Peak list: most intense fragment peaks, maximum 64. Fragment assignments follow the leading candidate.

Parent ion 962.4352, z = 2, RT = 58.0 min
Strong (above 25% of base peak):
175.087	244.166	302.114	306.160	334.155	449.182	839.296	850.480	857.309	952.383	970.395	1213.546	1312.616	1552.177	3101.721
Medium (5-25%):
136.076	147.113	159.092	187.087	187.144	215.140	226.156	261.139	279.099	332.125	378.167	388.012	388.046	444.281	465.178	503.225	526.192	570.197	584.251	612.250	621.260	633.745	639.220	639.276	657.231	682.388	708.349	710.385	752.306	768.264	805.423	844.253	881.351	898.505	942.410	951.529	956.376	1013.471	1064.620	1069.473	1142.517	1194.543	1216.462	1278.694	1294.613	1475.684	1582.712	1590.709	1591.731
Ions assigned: 449.182 [b3], 1213.546 [y11], 306.160 [a2], 334.155 [b2], 244.166 [y2], 1312.616 [y12], 302.114 [int(WD)], 1013.471 [y9], 136.076 [immonium Y], 279.099 [int(DY)], 612.250 [b4], 1142.517 [y10], 465.178 [int(WDY)], 159.092 [immonium W], 584.251 [a4], 1590.709 [y14], 1475.684 [y13], 378.167 [int(DYV)], 710.385 [y6], 226.156 [y2-H2O], 1294.613 [y12-H2O], 147.113 [y1], 332.125 [int(AEM)], 444.281 [y4]
Peptide candidates: {"FWDYVAEMGDEHSIPK": "99%"}
Intensity explained: 51%; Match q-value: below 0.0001; Source protein: Class B acid phosphatase (aphA, A0A0B7GUH3); Position in protein: 110-125

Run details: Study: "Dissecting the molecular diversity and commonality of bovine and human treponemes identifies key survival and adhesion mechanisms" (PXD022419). Comparative genomics of bovine digital dermatitis treponemes, human treponemes and a bovine gastrointestinal treponeme, supported by shotgun proteomics of the sequenced strains grown in routine culture. Proteomes were used to confirm expression of genes unique to bovine strains, such as the phosphate utilisation cluster and the mannuronic acid sugar pathway. Recorded for this sample: organism: Treponema phagedenis; material: cell pellet. Cleavage enzyme: trypsin. Instrument: Q Exactive.